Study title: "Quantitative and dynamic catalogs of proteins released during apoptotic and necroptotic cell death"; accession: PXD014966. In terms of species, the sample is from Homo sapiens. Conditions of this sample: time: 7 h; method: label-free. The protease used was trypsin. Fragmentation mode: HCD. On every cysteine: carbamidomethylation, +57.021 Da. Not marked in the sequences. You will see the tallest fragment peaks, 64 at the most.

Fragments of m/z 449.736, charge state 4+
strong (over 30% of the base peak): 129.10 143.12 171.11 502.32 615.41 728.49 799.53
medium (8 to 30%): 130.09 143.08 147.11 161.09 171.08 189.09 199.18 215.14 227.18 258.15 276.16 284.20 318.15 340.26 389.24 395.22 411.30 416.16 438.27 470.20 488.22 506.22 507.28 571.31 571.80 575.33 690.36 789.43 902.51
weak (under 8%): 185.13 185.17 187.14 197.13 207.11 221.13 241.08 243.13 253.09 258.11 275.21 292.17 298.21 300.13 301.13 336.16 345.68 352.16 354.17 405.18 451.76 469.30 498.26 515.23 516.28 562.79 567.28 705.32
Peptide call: STFSTLQELVDHYKK
Confidence: confident, 99%
Molecular formula: C81H126N20O26
Calculated mass: 1794.9152 Da
Backbone bonds with an ion: 10 of 14
Neutral mass: 1794.915 Da
Order not shown by the fragments: S1-T2, S4-Q7
Peak assignments: 129.10 is y1-H2O, 130.09 is y1-NH3, 147.11 is y1, 161.09 is a2, 171.08 is b2-H2O, 189.09 is b2, 275.21 is y2, 318.15 is b3-H2O, 336.16 is b3, 345.68 is y5^2, 352.16 is int VDH, 395.22 is y6^2, 405.18 is b4-H2O, 416.16 is int DHY, 438.27 is y3, 451.76 is y7^2, 506.22 is b5-H2O, 507.28 is y8-H2O^2, 515.23 is int VDHY, 516.28 is y8^2, 571.31 is y9-H2O^2, 571.80 is y9-NH3^2, 575.33 is y4, 690.36 is y5, 789.43 is y6, 902.51 is y7